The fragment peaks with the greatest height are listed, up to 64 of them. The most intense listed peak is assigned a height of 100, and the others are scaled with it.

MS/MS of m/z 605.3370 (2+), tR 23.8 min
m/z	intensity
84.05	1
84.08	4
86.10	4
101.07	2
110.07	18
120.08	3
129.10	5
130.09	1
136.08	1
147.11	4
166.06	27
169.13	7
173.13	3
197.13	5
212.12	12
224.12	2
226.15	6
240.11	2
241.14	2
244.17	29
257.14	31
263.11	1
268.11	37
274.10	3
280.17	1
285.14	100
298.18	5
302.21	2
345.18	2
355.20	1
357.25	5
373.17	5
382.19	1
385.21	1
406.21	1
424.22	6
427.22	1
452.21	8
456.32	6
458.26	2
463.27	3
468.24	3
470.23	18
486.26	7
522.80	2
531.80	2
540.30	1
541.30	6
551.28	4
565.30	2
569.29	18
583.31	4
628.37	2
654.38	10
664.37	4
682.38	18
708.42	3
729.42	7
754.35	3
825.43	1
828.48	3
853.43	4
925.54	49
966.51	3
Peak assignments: b2 at 285.14, y9 at 925.54, a2 at 257.14, y2 at 244.17, int PVTGD at 470.23, int PVTGDV at 569.29, imm H at 110.07, y7 at 729.42, int PV-CO at 169.13, y2-H2O at 226.15, y4 at 456.32, y1-H2O at 129.10, y3 at 357.25, int VTGD at 373.17, int PV at 197.13, int PVT at 298.18, imm L/I at 86.10, y1 at 147.11, imm K-NH3 at 84.08, b8 at 853.43, imm F at 120.08, y8 at 828.48, y9^2+ at 463.27, int TGD at 274.10, b7 at 754.35, b9 at 966.51, y6 at 628.37, y10-H2O^2+ at 522.80, y10^2+ at 531.80, int GDVL at 385.21, int PVTG at 355.20, y1-NH3 at 130.09, int PVT-H2O at 280.17, a8 at 825.43, b8^2+ at 427.22, b3 at 382.19
Sequences that fit: {"FHPVTGDVLPK": 0.99}
Chemical formula: C57H88N14O15 | Error: +3.4 ppm | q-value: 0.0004 | Neutral mass: 1208.659 Da | Order taken from the database: G6-D7

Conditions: The sample was taken from Ursus arctos arctos. Sample details: material: blood plasma (EDTA); extract: 50K MWCO filter permeate. The enzyme used for digestion was trypsin. Spectra from Q Exactive HF, fragmentation method HCD.